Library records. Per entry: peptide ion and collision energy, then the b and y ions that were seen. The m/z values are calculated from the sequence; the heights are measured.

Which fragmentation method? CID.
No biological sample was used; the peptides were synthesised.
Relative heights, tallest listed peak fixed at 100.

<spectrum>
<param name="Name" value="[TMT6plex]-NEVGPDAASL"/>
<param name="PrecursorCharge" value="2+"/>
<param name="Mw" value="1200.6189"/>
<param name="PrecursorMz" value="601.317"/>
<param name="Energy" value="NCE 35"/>
<mass_to_charge>219.1339 290.1711 344.2131 361.2082 473.2557 476.2351 572.3242 573.2878 629.3456 630.3093 729.3777 841.4253 858.4203 912.4624 983.4995</mass_to_charge>
<rel_int>35 10 6 2 20 4 57 33 14 51 16 10 4 33 100</rel_int>
<ion>"y2" "y3" "b1" "y4" "b2" "y5" "b3" "y6" "b4" "y7" "y8" "b6" "y9" "b7" "b8"</ion>
</spectrum>

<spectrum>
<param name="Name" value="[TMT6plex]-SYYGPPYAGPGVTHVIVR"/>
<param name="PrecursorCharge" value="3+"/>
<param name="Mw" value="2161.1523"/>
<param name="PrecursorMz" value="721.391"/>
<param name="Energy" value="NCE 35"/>
<mass_to_charge>274.1874 362.7269 387.2714 412.2610 440.7718 480.2656 486.3398 489.2982 517.8089 553.3275 623.3987 634.8591 643.3289 683.3855 700.3503 724.4464 731.9119 760.4226 797.4031 823.5148 838.9172 841.9543 880.5363 888.4514 894.4559 923.4860 944.9934 977.5891 994.5276 1034.6106 1057.5192 1105.6477 1128.5563 1185.5778 1268.7109 1365.7638</mass_to_charge>
<rel_int>1 1 5 2 1 2 5 24 12 10 7 4 11 8 100 3 6 3 7 6 4 2 6 5 5 2 6 15 12 16 7 6 9 9 2 2</rel_int>
<ion>"y2" "y6++" "y3" "y7++" "y8++" "b2" "y4" "y9++" "y10++" "y11++" "y5" "y12++" "b3" "y13++" "b4" "y6" "y14++" "y15++" "b5" "y7" "b14++" "y16++" "y8" "b15++" "b6" "y17++" "b16++" "y9" "b17++" "y10" "b7" "y11" "b8" "b9" "y12" "y13"</ion>
</spectrum>

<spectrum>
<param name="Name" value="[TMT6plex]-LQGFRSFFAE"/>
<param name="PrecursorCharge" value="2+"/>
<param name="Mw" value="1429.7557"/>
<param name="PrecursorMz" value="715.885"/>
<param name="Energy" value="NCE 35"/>
<mass_to_charge>219.0975 343.2543 366.1660 416.2556 452.2216 459.7716 471.3128 513.2344 528.3343 533.3058 600.2664 606.8400 642.3585 675.4027 756.3675 831.5038 903.4359 918.5359 960.4574 1065.6042 1088.5160 1212.6727 1283.7098</mass_to_charge>
<rel_int>3 23 2 12 7 10 18 3 11 21 2 85 100 19 5 4 8 2 24 4 28 5 3</rel_int>
<ion>"y2" "b1" "y3" "b5++" "y7++" "b6++" "b2" "y4" "b3" "b7++" "y5" "b8++" "b9++" "b4" "y6" "b5" "y7" "b6" "y8" "b7" "y9" "b8" "b9"</ion>
</spectrum>